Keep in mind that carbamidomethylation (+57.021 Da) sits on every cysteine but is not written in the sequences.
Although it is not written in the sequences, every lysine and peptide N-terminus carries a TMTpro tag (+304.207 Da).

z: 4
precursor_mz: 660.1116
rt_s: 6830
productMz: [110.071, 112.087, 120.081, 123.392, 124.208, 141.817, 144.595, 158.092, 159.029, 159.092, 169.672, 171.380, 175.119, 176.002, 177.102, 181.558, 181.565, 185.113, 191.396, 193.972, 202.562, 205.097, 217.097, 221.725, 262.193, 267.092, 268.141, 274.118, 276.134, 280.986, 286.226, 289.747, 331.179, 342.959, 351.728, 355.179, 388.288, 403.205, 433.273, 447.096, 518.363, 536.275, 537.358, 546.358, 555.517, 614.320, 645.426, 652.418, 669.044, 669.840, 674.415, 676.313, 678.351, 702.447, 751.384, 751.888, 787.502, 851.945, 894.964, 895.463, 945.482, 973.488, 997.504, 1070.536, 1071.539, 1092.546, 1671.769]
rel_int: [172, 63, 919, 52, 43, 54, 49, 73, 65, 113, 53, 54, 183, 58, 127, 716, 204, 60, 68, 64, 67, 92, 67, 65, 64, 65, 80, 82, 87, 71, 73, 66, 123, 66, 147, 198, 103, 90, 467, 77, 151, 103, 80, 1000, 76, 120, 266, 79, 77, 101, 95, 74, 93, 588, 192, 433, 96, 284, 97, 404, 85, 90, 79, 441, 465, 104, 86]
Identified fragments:
* 175.119 = y1
* 403.205 = y4
* 676.313 = y6
* 973.488 = y9
* 1070.536 = y10
* 751.384 = y13++
* 894.964 = y16++
* 433.273 = b2
* 546.358 = b3
* 645.426 = b4
* 702.447 = b5
* 158.092 = y1-NH3
* 518.363 = a3
* 177.102 = int. GF-CO
* 205.097 = int. GF
* 274.118 = int. SW
* 276.134 = int. FQ
* 112.087 = imm. R-NH3
* 120.081 = imm. F
* 159.092 = imm. W
* 1071.539 = y10 iso1
Best match: GALVGFSSLFQRPPISSWGGNR, probability 99%
Mods: only the fixed ones | Molecular formula: C114[13C]7H186N32[15N]2O32 | Explained intensity: 51% | Backbone bonds with an ion: 11 of 21 | Precursor neutral mass: 2636.417 Da

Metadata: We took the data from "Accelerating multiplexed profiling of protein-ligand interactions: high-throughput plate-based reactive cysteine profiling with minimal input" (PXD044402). The sample originates from Homo sapiens. Protein cleavage by trypsin. Fragment spectra were generated by HCD and measured on Orbitrap Eclipse.